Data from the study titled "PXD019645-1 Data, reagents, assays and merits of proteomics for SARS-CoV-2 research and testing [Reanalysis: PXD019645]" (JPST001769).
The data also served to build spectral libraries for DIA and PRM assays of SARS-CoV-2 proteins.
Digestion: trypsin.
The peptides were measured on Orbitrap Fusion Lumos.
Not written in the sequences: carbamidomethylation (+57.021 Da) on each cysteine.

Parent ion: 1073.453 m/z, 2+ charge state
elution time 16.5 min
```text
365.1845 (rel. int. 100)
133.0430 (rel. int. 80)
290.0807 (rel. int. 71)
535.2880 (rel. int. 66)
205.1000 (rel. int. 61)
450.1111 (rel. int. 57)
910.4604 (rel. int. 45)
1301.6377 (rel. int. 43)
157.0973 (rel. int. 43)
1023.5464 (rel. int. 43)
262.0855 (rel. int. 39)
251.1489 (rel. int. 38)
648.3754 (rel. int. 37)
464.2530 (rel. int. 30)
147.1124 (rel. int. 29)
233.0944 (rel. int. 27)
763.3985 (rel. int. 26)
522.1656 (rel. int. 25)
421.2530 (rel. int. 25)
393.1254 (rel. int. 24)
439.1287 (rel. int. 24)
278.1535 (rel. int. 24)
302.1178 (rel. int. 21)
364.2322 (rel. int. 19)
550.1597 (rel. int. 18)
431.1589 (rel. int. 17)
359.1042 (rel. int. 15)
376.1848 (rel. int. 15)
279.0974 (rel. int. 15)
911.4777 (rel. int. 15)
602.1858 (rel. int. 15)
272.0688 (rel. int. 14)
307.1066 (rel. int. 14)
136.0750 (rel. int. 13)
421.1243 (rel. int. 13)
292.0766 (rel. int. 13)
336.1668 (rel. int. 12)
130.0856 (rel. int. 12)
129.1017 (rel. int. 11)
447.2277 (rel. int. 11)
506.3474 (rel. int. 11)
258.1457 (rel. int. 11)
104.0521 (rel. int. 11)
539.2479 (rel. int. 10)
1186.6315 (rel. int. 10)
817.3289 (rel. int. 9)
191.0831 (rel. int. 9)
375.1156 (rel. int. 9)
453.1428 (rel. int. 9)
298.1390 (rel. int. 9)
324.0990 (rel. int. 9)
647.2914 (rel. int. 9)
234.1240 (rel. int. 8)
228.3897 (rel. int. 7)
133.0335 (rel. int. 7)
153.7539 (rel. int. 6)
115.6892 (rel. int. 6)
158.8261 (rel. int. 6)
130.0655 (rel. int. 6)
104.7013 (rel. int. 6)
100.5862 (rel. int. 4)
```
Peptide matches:
1. TMCECYDYLFDIAVSMK, 0.99
Calculated mass: 2144.8927 Da | Matched intensity: 74% | Bond coverage: 13 of 16 | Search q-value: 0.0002 | Residues the ladder does not order: T1-M2, C5-Y6, D7-Y8
Ions assigned:
  104.0521 M immonium
  129.1017 y1-H2O
  130.0856 y1-NH3
  133.0430 C(cam) immonium
  136.0750 Y immonium
  147.1124 y1
  205.1000 a2
  233.0944 b2
  258.1457 internal AVS
  262.0855 internal CE-CO
  272.0688 internal CE-H2O
  278.1535 y2
  279.0974 internal YD
  290.0807 internal CE
  292.0766 internal MC
  324.0990 internal CY
  365.1845 y3
  375.1156 b3-H2O
  376.1848 internal LFD
  393.1254 b3
  439.1287 internal CYD
  447.2277 y4-NH3
  450.1111 internal CEC
  453.1428 internal ECY
  464.2530 y4
  522.1656 b4
  535.2880 y5
  539.2479 internal DYLF
  602.1858 internal CYDY
  648.3754 y6
  763.3985 y7
  910.4604 y8
  1023.5464 y9
  1301.6377 y11